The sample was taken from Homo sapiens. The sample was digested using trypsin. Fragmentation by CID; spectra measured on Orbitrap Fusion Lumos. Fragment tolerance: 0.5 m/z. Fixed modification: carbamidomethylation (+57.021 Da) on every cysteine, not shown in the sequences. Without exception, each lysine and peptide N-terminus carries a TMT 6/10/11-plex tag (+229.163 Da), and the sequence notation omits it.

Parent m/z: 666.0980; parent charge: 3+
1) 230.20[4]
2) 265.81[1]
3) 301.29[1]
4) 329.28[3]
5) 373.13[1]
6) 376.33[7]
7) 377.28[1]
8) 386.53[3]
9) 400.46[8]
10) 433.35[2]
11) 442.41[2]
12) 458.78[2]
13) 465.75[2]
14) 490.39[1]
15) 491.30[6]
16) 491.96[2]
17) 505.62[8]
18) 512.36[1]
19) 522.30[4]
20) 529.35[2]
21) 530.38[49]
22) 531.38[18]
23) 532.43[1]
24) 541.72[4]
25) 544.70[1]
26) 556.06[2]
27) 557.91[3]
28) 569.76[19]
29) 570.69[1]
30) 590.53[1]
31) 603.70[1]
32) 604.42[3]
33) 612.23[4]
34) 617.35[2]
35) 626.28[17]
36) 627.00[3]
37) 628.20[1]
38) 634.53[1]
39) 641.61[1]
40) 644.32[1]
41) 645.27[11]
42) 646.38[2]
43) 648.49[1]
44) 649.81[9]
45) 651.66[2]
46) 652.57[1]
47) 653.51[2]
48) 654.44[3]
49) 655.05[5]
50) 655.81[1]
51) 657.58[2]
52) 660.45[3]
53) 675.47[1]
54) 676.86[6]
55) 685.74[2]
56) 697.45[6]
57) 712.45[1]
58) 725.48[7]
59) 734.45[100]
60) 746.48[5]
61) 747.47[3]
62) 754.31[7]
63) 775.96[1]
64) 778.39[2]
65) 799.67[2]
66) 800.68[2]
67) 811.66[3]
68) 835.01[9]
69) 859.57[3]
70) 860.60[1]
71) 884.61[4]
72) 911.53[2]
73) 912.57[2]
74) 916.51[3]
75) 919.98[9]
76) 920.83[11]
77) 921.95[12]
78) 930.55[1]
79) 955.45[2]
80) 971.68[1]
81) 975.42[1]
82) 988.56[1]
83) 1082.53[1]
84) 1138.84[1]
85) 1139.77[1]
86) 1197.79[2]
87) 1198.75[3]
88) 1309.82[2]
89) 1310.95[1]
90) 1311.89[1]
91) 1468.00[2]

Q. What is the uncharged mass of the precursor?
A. 1995.272 Da, calculated as (m/z − 1.00728) × 3.

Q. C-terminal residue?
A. K (lysine).

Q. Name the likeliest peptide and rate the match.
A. VLKPIQLTDPGK
Assignment confidence: 0.99
Close rivals: none found

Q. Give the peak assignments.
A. 329.28 is b1; 376.33 is y1; 377.28 is y1 M+1; 400.46 is b3^2; 433.35 is y2; 505.62 is b5^2; 530.38 is y3; 531.38 is y3 M+1; 569.76 is b6^2; 626.28 is b7^2; 645.27 is y4; 646.38 is y4 M+1; 660.45 is prec-H2O^3; 734.45 is b9^2; 746.48 is y5; 747.47 is y5 M+1; 799.67 is b3; 800.68 is b3 M+1; 835.01 is y11^2; 859.57 is y6; 860.60 is y6 M+1